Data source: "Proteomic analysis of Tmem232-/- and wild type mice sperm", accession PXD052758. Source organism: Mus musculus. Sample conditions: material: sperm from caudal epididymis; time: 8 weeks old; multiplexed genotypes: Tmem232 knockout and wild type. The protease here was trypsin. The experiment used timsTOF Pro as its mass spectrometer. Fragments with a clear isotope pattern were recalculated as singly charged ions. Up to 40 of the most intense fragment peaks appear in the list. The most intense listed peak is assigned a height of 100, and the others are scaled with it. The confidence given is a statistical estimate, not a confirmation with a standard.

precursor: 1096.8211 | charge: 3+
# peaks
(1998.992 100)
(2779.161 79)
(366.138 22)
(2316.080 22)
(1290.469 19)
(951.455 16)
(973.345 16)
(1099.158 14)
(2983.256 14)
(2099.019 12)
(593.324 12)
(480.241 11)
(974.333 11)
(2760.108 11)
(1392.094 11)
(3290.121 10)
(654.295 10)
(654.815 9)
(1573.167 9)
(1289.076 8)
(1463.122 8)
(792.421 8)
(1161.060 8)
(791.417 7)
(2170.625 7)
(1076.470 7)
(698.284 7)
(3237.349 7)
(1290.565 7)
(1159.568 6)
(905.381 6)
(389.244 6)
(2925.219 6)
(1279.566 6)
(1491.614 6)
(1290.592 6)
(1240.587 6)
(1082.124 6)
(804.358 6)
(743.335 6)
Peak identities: {"y7": 791.417, "y8": 951.455, "y11++": 654.295, "y18": 1998.992, "y21": 2316.080, "b8": 973.345, "b11": 1290.469, "y11-NH3": 1290.565, "PGPEV internal": 480.241, "y7 isotope": 792.421}
Best candidate: DAM(ox)M(ox)SQNYSETPGPEVIVNNQC(cam)STTNLQK (60%)
Measured neutral mass: 3287.441 Da